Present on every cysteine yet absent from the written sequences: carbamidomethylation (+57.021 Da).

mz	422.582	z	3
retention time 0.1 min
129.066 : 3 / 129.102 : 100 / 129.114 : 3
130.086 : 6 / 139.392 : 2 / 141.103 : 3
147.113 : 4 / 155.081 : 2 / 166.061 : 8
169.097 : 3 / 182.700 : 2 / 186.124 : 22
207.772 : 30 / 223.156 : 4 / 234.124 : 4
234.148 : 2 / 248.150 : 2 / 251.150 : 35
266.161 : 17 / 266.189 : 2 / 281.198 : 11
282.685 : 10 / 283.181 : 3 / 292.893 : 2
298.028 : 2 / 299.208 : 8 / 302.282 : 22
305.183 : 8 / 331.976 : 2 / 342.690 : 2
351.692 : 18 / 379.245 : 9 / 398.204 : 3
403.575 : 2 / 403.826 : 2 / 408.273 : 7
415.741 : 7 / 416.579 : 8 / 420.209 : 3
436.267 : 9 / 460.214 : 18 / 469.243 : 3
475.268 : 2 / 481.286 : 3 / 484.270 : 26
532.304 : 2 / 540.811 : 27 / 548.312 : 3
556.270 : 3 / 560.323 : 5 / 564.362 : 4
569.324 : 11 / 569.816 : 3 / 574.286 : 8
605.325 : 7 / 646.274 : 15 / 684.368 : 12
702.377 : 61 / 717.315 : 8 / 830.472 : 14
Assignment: GKLHKPGKDASK (0.99)
Modified residues: none; Formula: C55H96N18O16; Calculated monoisotopic mass: 1264.7252 Da; Matched intensity: 76%; Cleavages seen: 11 of 11; From protein: Myelin protein P0 (MPZ, P25189); Position in protein: 200-211; Protein's organism: Homo sapiens; Measured neutral mass: 1264.724 Da
Identified fragments:
129.102 y1-H2O
702.377 y7
251.150 int. LH
540.811 y10 2+
484.270 y9 2+
186.124 b2
351.692 y7 2+
266.161 int. HK
830.472 y8
684.368 y7-H2O
281.198 b3-H2O
282.685 b5 2+
436.267 b4
379.245 int. KLH
416.579 parent-H2O 3+
305.183 y3
299.208 b3
408.273 a4
605.325 y6
415.741 y8 2+
130.086 y1-NH3
560.323 b11 2+
564.362 b5
147.113 y1
223.156 int. LH-CO
481.286 b9 2+
556.270 int. PGKDAS
420.209 y4
548.312 y5
169.097 b2-NH3
398.204 int. PGKD
469.243 int. PGKDA
141.103 b3-H2O 2+
475.268 y9-H2O 2+
403.575 y11 3+
234.148 y2
532.304 y10-NH3 2+
155.081 int. PG
342.690 y7-H2O 2+

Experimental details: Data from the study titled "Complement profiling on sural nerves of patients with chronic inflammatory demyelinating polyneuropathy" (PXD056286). Sample: Homo sapiens. Sample details: material: sural nerve. Digested with trypsin. Instrument: Q Exactive HF; fragmentation: HCD.